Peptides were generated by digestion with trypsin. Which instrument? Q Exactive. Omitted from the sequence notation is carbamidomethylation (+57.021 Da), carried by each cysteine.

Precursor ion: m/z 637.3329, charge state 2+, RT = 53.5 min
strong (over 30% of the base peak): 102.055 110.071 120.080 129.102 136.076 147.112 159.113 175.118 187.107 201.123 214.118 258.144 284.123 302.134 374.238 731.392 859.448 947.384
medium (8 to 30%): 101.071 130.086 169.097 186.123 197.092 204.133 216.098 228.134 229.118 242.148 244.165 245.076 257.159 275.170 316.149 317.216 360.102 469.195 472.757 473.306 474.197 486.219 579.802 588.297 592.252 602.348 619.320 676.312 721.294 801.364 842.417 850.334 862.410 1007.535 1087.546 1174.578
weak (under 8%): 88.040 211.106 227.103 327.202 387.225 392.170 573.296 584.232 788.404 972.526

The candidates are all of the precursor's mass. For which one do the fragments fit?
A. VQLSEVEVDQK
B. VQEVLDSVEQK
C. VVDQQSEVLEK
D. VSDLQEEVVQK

Answer: D

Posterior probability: 99%
Peaks accounted for: 129.102 (y1-H2O); 159.113 (a2); 302.134 (b3); 147.112 (y1); 859.448 (y7); 731.392 (y6); 102.055 (imm E); 187.107 (b2); 374.238 (y3); 258.144 (y2-NH3); 284.123 (b3-H2O); 257.159 (y2-H2O); 842.417 (y7-NH3); 130.086 (y1-NH3); 275.170 (y2); 1087.546 (y9); 1174.578 (y10); 602.348 (y5); 101.071 (imm Q); 169.097 (b2-H2O); 473.306 (y4); 316.149 (int. SDL); 486.219 (int. DLQE); 801.364 (b7); 88.040 (imm D); 327.202 (int. VVQ); 972.526 (y8)